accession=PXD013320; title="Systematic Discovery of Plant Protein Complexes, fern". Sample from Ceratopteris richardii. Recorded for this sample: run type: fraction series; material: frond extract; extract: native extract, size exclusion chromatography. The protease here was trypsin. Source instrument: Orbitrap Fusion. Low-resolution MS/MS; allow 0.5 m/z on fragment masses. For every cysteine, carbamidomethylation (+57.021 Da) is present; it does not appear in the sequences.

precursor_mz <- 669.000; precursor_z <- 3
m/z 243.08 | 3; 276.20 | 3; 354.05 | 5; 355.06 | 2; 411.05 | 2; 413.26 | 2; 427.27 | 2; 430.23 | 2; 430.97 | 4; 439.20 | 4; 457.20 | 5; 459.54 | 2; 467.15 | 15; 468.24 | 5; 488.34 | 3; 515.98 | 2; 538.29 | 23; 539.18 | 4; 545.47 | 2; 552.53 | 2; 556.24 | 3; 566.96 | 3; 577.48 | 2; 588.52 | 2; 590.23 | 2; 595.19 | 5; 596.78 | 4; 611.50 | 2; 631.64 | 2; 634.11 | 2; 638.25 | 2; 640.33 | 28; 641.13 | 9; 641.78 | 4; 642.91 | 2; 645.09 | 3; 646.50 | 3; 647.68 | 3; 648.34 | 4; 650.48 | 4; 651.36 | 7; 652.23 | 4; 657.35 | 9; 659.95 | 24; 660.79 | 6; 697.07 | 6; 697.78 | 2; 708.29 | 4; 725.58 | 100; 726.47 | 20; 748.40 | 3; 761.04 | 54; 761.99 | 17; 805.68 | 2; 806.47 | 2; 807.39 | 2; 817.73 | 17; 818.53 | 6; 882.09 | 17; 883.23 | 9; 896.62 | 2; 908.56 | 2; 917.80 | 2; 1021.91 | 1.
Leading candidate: ELELAGISYLGGPDDGDKR
Estimated probability: 99%
Close rivals: nothing close
PTMs: none
Formula: C86H137N23O32
Monoisotopic mass: 2003.9800 Da
Explained intensity: 56%
Taxon: Ceratopteris richardii
Residues the ladder does not order: E1-L2, Y9-D14, D15-R19
What each peak is:
590.23 → y5
596.78 → y11++
640.33 → y12++
697.07 → y13++
725.58 → y14++
761.04 → y15++
817.73 → y16++
882.09 → y17++
243.08 → b2
556.24 → b5
467.15 → b4-H2O
538.29 → b5-H2O
468.24 → b4-H2O 13C
539.18 → b5-H2O 13C